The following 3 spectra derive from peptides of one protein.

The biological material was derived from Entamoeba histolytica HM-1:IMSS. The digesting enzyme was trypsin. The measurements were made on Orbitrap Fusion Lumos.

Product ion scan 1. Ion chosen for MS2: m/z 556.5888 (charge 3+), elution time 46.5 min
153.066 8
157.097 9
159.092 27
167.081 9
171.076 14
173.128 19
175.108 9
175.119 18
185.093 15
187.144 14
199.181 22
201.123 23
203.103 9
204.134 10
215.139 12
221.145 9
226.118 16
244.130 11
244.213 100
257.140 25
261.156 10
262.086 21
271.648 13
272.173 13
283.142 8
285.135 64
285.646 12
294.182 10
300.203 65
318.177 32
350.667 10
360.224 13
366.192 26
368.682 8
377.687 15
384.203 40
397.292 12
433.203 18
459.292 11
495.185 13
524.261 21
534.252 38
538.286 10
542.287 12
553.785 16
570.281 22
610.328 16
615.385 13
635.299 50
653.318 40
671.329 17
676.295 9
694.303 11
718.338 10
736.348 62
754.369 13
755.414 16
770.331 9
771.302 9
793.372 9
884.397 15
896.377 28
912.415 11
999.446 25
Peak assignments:
mz,ion
261.156,y2 +NK
318.177,y3 +G
433.203,y4 +D
534.252,y5 +T
635.299,y6 +T
736.348,y7 +T
368.682,y7^2
896.377,y8 +C[Carbamidomethyl]
285.135,b2 +HF
384.203,b3 +V
570.281,b4 +W
285.646,b4^2
671.329,b5 +T
244.130,y2-NH3
718.338,y7-H2O
366.192,b3-H2O
653.318,b5-H2O
754.369,b6-H2O
377.687,b6-H2O^2
257.140,a2
542.287,a4
175.108,int. TT-CO
185.093,int. TT-H2O
203.103,int. TT
262.086,int. TC[Carbamidomethyl]
159.092,immonium W
Best hit: HFVWTTC[Carbamidomethyl]TTTDGNK (99%)
Probably mixed in: KYGEDTVEEGVVGVGK (3+), giving y2 204.134, y4 360.224, y5 459.292, y7 615.385, b6 694.303, b7 793.372

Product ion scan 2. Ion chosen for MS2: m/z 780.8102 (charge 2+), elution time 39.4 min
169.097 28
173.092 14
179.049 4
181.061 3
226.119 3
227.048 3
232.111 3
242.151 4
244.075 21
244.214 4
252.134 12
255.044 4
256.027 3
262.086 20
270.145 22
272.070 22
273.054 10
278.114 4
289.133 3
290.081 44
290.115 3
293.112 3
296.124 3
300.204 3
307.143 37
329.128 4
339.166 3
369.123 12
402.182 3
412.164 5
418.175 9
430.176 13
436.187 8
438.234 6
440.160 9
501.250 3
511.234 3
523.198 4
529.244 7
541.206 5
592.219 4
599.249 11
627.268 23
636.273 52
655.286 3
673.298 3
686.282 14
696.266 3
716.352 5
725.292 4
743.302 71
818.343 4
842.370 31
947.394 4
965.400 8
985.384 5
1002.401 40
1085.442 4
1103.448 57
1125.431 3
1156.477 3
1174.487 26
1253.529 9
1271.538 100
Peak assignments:
mz,ion
307.143,y2 +C[Carbamidomethyl]K
436.187,y3 +E
599.249,y4 +Y
686.282,y5 +S
743.302,y6 +G
842.370,y7 +V
1002.401,y8 +C[Carbamidomethyl]
1103.448,y9 +T
1174.487,y10 +A
1271.538,y11 +P
636.273,y11^2
290.081,b2 +EC[Carbamidomethyl]
1125.431,b10
289.133,y2-H2O
290.115,y2-NH3
418.175,y3-H2O
725.292,y6-H2O
1085.442,y9-H2O
1156.477,y10-H2O
1253.529,y11-H2O
627.268,y11-H2O^2
272.070,b2-H2O
369.123,b3-H2O
440.160,b4-H2O
541.206,b5-H2O
262.086,a2
169.097,int. PA
173.092,int. AT
252.134,int. PAT-H2O
270.145,int. PAT
293.112,int. YE
329.128,int. C[Carbamidomethyl]PA
430.176,int. C[Carbamidomethyl]PAT
529.244,int. PATC[Carbamidomethyl]V
Best hit: EC[Carbamidomethyl]PATC[Carbamidomethyl]VGSYEC[Carbamidomethyl]K (99%)

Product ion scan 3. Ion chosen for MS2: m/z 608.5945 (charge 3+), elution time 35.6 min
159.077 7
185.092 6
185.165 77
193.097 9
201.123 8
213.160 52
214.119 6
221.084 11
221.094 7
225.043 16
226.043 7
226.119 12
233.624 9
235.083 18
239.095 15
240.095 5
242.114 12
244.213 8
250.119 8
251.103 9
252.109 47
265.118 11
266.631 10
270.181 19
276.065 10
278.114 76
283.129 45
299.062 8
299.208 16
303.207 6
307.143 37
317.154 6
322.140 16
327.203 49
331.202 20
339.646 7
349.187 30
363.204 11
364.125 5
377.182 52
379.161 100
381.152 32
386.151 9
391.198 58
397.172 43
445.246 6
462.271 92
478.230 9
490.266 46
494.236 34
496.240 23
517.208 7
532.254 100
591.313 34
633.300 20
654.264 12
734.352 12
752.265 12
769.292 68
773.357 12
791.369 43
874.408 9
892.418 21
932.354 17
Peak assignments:
mz,ion
307.143,y2 +C[Carbamidomethyl]K
532.254,y4 +PQ
266.631,y4^2
633.300,y5 +T
317.154,y5^2
734.352,y6 +T
791.369,y7 +G
892.418,y8 +T
252.109,b2 +NH
381.152,b3 +E
494.236,b4 +I
654.264,b5 +C[Carbamidomethyl]
769.292,b6 +D
932.354,b7 +Y
517.208,b8^2 +T
773.357,y7-H2O
874.408,y8-H2O
235.083,b2-NH3
364.125,b3-NH3
752.265,b6-NH3
322.140,int. YTG
386.151,int. PQC[Carbamidomethyl]
Best hit: NHEIC[Carbamidomethyl]DYTGTTPQC[Carbamidomethyl]K (99%)

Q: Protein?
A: Galactose/N-acetyl-D-galactosamine lectin heavy subunit 1 (hgl1, P32022).

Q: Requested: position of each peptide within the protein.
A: HFVWTTCTTTDGNK (63-76), ECPATCVGSYECK (445-457), NHEICDYTGTTPQCK (626-640).

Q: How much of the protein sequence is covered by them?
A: 42/1293 residues (3%).